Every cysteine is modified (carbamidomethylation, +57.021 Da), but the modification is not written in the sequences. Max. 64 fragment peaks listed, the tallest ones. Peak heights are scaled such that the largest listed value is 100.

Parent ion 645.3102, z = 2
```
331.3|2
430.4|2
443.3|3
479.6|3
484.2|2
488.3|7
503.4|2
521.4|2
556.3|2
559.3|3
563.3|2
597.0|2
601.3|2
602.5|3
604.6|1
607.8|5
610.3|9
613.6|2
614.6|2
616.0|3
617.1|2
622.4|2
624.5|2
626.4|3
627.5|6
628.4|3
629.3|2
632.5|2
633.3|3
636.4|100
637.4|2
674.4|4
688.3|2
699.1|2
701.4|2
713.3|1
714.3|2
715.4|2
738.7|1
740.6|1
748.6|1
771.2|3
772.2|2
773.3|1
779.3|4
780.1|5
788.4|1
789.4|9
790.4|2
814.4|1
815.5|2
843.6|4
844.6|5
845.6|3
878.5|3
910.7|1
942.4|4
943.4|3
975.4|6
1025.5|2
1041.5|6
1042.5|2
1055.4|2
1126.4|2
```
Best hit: QWWDDEVIAK 99%
Modifications: none
Precursor mass error: -2.3 ppm
Matched intensity: 52%
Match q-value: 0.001
Observed mass: 1288.606 Da
Residues the ladder does not order: Q1-W2, E6-K10
Annotated peaks:
b3-NH3+ 484.2
y8++ 488.3
y5+ 559.3
precursor-H2O++ 636.4
y6+ 674.4
y7+ 789.4
y7+ 13C 790.4
b7-NH3+ 942.4
b7-NH3+ 13C 943.4
y8+ 975.4
b8-NH3+ 1055.4

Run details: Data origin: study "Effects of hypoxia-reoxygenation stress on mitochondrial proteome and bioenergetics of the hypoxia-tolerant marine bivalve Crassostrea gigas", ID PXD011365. Sample: Magallana gigas. The sample: material: gill mitochondria; extract: phosphoprotein-enriched mitochondrial proteins. Digestion enzyme: trypsin. Fragment m/z values are accurate only to about 0.5.